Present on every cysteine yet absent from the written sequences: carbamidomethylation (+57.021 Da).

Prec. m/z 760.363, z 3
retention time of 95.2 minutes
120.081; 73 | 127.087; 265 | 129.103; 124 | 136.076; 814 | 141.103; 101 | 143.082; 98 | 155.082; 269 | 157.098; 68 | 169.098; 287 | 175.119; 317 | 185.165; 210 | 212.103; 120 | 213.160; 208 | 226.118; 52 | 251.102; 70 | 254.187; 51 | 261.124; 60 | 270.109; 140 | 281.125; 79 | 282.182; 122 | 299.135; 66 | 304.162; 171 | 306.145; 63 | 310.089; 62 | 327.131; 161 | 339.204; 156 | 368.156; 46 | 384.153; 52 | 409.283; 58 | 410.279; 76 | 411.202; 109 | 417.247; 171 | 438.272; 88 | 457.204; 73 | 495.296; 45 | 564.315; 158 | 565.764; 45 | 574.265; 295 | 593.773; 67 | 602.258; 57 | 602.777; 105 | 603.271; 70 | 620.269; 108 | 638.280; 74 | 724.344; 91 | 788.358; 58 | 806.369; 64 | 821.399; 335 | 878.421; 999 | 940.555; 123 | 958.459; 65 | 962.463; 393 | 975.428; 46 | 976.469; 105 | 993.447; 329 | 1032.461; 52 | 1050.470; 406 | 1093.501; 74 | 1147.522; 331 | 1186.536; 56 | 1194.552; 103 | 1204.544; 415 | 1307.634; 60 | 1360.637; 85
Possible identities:
1. AAYSSGTPAIGVGPGN[Deamidated]GPCFIER [near certain, 99%]
Molecular formula: C99H151N27O33S
Calculated monoisotopic mass: 2278.0688 Da
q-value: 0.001
Neutral mass: 2278.067 Da
Residues the ladder does not order: S4-T7, P8-A9
Ion assignments:
120.081; 73 immonium F | 127.087; 265 int(GP-CO) | 129.103; 124 int(GV-CO) | 136.076; 814 immonium Y | 141.103; 101 int(PA-CO) | 143.082; 98 b2 | 155.082; 269 int(GP) | 157.098; 68 int(GV) | 169.098; 287 int(PA) | 175.119; 317 y1 | 185.165; 210 ? | 212.103; 120 int(GPG) | 213.160; 208 ? | 226.118; 52 ? | 251.102; 70 int(YS) | 254.187; 51 ? | 261.124; 60 ? | 270.109; 140 int(PGN[Deamidated]) | 281.125; 79 ? | 282.182; 122 int(PAI) | 299.135; 66 ? | 304.162; 171 y2 | 306.145; 63 b3 | 310.089; 62 ? | 327.131; 161 int(GPGN[Deamidated]) | 339.204; 156 int(PAIG) | 368.156; 46 ? | 384.153; 52 ? | 409.283; 58 ? | 410.279; 76 ? | 411.202; 109 y6^2 | 417.247; 171 y3 | 438.272; 88 int(PAIGV) | 457.204; 73 ? | 495.296; 45 int(PAIGVG) | 564.315; 158 y4 | 565.764; 45 ? | 574.265; 295 y10^2 | 593.773; 67 y11-H2O^2 | 602.258; 57 ? | 602.777; 105 y11^2 | 603.271; 70 ? | 620.269; 108 b7-H2O | 638.280; 74 b7 | 724.344; 91 y5 | 788.358; 58 b9-H2O | 806.369; 64 b9 | 821.399; 335 y6 | 878.421; 999 y7 | 940.555; 123 ? | 958.459; 65 b11-H2O | 962.463; 393 ? | 975.428; 46 ? | 976.469; 105 b11 | 993.447; 329 y8 | 1032.461; 52 y9-H2O | 1050.470; 406 y9 | 1093.501; 74 ? | 1147.522; 331 y10 | 1186.536; 56 y11-H2O | 1194.552; 103 ? | 1204.544; 415 y11 | 1307.634; 60 ? | 1360.637; 85 y13

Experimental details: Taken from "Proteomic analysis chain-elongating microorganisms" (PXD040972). Sample conditions: organism: Clostridium kluyveri-dominated enrichment culture; material: cell pellet; medium: mineral medium. Proteolysis: trypsin. Spectra were acquired by HCD fragmentation; the instrument was Q Exactive.